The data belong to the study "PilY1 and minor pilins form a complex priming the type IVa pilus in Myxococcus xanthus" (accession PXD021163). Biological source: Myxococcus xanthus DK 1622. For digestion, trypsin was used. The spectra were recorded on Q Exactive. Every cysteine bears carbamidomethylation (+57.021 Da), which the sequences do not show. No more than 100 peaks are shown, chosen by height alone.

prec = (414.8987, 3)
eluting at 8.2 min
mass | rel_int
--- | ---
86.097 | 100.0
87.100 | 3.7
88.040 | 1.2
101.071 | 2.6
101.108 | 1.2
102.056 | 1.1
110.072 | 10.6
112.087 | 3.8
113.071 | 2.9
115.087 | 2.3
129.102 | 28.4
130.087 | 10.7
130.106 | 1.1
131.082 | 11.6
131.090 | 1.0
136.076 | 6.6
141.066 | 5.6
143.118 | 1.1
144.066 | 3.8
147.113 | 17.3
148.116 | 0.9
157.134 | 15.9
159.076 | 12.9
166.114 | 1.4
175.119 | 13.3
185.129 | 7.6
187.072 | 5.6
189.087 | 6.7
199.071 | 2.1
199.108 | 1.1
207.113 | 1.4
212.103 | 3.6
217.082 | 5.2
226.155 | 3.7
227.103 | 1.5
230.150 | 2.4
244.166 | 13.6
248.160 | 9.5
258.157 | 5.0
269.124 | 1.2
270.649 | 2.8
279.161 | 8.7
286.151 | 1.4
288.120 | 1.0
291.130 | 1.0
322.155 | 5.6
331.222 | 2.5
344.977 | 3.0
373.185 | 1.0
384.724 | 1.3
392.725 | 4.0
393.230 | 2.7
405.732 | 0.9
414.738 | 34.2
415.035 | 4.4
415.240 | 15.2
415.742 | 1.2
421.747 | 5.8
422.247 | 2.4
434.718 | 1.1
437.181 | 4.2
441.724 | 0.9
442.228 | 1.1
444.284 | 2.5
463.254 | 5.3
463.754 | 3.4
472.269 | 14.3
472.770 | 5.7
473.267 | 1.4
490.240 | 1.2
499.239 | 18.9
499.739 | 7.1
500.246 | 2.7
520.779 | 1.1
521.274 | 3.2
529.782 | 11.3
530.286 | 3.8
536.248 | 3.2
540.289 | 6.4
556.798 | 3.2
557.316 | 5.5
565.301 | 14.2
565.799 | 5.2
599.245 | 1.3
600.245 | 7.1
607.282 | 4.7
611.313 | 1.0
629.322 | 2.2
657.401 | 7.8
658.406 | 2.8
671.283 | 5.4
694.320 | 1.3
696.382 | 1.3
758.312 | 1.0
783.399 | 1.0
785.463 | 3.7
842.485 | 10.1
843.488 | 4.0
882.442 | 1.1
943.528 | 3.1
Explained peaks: imm. L/I at 86.10, imm. L/I M+1 at 87.10, imm. D at 88.04, imm. Q at 101.07, imm. K at 101.11, imm. R-NH3 at 112.09, y1-H2O at 129.10, y1-NH3 at 130.09, y1-H2O M+1 at 130.11, internal TG-CO at 131.08, y1-NH3 M+1 at 131.09, internal TG-H2O at 141.07, y1 at 147.11, y1 M+1 at 148.12, a2 at 157.13, internal TG at 159.08, b2 at 185.13, internal AD at 187.07, internal DT-CO at 189.09, internal DT-H2O at 199.07, internal DT at 217.08, y2-H2O at 230.15, y2 at 248.16, internal ADT at 288.12, y7-NH3 2+ at 384.72, y8 2+ at 421.75, y8 2+ M+1 at 422.25, y4 at 444.28, y9 2+ at 472.27, y9 2+ M+1 at 472.77, y10-H2O 2+ at 520.78, y10-NH3 2+ at 521.27, y10 2+ at 529.78, y10 2+ M+1 at 530.29, y11 2+ at 565.30, y11 2+ M+1 at 565.80, y6 at 657.40, y6 M+1 at 658.41, y7 at 785.46, y8 at 842.49, y8 M+1 at 843.49, y9 at 943.53
Leading candidate: IADTGQGRPVTK
Probability correct: 99%
Runners-up: none in contention
Calculated monoisotopic mass: 1241.6728 Da
Precursor error: +1.2 ppm
Backbone bonds with an ion: 9 of 11
Source protein: G domain-containing protein (MXAN_6616, Q1CXY9)
Position in protein: 47-58
Species: Myxococcus xanthus
Order not shown by the fragments: G7-R8, P9-V10